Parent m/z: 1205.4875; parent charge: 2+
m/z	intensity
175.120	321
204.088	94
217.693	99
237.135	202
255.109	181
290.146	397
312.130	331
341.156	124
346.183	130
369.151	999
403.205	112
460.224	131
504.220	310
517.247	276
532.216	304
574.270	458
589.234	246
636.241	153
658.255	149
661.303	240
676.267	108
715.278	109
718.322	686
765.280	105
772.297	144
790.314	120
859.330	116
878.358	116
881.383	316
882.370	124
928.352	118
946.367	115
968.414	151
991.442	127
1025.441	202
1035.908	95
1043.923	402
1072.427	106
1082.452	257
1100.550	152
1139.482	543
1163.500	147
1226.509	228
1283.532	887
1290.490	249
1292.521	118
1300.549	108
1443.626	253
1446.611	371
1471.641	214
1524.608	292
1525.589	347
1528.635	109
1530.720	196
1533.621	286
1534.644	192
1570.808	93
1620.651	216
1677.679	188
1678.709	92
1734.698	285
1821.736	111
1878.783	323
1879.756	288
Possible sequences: {"(+26)-GGGGGGYGSGGSSYGSGGGSYGSGGGGGGGR": 0.90}
Modified residues: an acetaldehyde adduct on the N-terminus
Calculated mass: 2408.9602 Da
Precursor error: +0.1 ppm
Matched intensity: 67%
Bond coverage: 25 of 30
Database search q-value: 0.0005
Protein: Keratin, type II cytoskeletal 1 (KRT1, P04264)
Residues: 519-549
Taxon: Homo sapiens
Stretches of unproven order: G1-G4
Peak labels:
175.120,y1 +R
346.183,y4 +GGG
403.205,y5 +G
460.224,y6 +G
517.247,y7 +G
574.270,y8 +G
661.303,y9 +S
718.322,y10 +G
881.383,y11 +Y
968.414,y12 +S
1025.441,y13 +G
1082.452,y14 +G
1139.482,y15 +G
1226.509,y16 +S
1283.532,y17 +G
1446.611,y18 +Y
1533.621,y19 +S
1620.651,y20 +S
1677.679,y21 +G
1734.698,y22 +G
1821.736,y23 +S
1878.783,y24 +G
255.109,b4
312.130,b5 +G
369.151,b6 +G
532.216,b7 +Y
589.234,b8 +G
676.267,b9 +S
790.314,b11 +GG
658.255,b9-H2O
715.278,b10-H2O
772.297,b11-H2O
859.330,b12-H2O
946.367,b13-H2O
341.156,a6
504.220,a7

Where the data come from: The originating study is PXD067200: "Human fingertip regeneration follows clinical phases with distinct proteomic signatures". This sample is of Homo sapiens origin. Wound fluid proteins separated by gel; gel regions excised, reduced, alkylated, in-gel trypsin digested; retention time peptide standards spiked; nano-LC with trap column, 90 min gradient; Q Exactive HF data-dependent acquisition, label-free. Sample details: material: wound fluid; clinical group: fingertip amputation wound; treatment: silicone finger cap. The peptides come from proteins digested with trypsin. Data acquired on Q Exactive HF.